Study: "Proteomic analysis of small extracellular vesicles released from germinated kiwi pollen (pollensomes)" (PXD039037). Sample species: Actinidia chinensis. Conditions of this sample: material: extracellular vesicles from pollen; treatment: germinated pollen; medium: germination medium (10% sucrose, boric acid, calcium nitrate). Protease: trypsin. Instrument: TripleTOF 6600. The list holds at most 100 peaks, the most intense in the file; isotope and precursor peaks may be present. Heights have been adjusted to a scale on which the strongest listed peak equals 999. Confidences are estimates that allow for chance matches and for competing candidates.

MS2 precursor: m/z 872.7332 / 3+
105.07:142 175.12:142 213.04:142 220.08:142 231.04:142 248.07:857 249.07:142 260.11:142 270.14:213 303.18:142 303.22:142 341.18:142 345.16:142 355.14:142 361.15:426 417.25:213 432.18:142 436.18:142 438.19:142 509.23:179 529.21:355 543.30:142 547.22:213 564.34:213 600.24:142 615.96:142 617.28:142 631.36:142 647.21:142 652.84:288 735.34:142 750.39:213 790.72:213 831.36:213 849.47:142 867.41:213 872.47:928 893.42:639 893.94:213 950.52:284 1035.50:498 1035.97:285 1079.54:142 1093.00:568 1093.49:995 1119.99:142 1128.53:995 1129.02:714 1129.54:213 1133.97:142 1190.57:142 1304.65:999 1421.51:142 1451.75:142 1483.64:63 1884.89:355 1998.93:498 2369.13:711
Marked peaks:
175.12,y1 +R
303.22,y2 +K
417.25,y3 +N
750.39,y6 +ADF
849.47,y7 +V
950.52,y8 +T
1079.54,y9 +E
1304.65,y11 +PQ
652.84,y11++
1451.75,y12 +F
893.42,y15++ +C(cam)SS
1884.89,y16 +V
1998.93,y17 +N
1035.50,y18++ +A
1093.00,y19++ +D
1128.53,y20++ +A
2369.13,y21 +L
248.07,b2 +SC(cam)
361.15,b3 +L
547.22,b5 +AD
831.36,b8 +ANV
1190.57,y10-NH3
1119.99,y20-NH3++
529.21,b5-H2O
600.24,b6-H2O
220.08,a2
260.11,internal VC(cam)
345.16,internal C(cam)LA
1093.49,y19++ 13C
Putative IDs:
1. SC(cam)LADANVC(cam)SSFPQETVADFNKR, very high
Modifications: carbamidomethylation on C2 and carbamidomethylation on C9; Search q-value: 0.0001; Organism: Actinidia chinensis; Precursor neutral mass: 2615.178 Da; Order not fixed by the main ion series: S1-C2, C9-S11, P13-Q14, A18-F20